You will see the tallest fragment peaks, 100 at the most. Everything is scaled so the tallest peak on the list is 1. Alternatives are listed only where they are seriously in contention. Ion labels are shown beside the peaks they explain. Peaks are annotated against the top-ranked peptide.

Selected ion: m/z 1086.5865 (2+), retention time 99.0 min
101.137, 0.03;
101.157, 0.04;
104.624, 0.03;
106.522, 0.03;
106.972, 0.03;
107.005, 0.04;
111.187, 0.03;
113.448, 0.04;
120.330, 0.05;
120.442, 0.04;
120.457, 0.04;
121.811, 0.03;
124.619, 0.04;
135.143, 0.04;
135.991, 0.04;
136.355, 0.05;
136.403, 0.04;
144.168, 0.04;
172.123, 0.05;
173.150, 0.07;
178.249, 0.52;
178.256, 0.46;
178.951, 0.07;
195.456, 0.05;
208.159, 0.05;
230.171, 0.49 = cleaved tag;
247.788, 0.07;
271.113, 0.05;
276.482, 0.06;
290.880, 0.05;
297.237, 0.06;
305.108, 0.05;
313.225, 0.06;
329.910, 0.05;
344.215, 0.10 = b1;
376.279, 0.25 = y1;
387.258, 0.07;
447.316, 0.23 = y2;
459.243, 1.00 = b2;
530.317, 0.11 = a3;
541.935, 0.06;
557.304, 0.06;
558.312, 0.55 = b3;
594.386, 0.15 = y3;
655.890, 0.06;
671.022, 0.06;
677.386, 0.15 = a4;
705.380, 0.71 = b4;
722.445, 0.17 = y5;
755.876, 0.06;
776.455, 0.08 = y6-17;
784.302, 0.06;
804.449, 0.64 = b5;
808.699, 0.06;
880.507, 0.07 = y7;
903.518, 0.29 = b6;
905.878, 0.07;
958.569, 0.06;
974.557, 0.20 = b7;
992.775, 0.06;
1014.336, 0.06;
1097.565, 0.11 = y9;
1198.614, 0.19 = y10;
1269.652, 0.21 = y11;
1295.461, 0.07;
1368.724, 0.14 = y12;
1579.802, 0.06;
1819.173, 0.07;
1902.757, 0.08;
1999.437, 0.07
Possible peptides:
- [TMT6plex]-NDVFVVATGC[Carbamidomethyl]SAGAFAK[TMT6plex] (prob. 0.99)
Formula: C91[13C]8H156N22[15N]2O28S
Theoretical neutral mass: 2171.1451 Da
Precursor error: +6.2 ppm
Bonds covered: 13 of 16
Source protein: Carbon monoxide dehydrogenase (Dhaf_2798, B8FXA3)
Location: 488-504
Precursor neutral mass: 2171.158 Da
Order not shown by the fragments: G9-C10, S11-A12, G13-A14

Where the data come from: The sample analysed here came from Desulfitobacterium hafniense DCB-2. Conditions of this sample: strain: DCB-2; material: cells; extract: OFF-Gel peptide fraction; fraction: 04. The protease here was trypsin. Fragmentation: HCD; instrument: Orbitrap Fusion Lumos.